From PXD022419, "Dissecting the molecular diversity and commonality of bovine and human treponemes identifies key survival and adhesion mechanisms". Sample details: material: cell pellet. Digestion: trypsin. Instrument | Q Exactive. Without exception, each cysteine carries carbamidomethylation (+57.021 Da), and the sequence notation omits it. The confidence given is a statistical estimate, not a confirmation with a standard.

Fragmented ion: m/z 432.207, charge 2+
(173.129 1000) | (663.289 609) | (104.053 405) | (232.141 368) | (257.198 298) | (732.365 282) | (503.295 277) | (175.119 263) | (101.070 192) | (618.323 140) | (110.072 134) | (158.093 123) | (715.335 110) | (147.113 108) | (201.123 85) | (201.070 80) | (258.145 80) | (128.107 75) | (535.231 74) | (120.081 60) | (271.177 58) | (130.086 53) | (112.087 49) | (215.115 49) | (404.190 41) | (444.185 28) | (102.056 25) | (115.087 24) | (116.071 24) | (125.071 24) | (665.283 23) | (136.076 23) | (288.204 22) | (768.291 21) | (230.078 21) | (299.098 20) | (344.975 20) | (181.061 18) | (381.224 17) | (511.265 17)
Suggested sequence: TVGAMGDGR
Certainty: secure
PTMs: none
Molecular formula: C33H58N12O13S
Calculated mass: 862.3967 Da
Matched intensity: 59%
Cleavages seen: 6 of 8
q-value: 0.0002
From protein: GMP synthase [glutamine-hydrolyzing] (guaA, A0AA87NSI4)
Location: 446-454
Observed mass: 862.399 Da
Assignments:
104.053 immonium M
112.087 immonium R-NH3
158.093 y1-NH3
173.129 a2
175.119 y1
201.123 b2
215.115 y2-NH3
230.078 int(GDG)
232.141 y2
258.145 b3
404.190 y4
535.231 y5
663.289 y7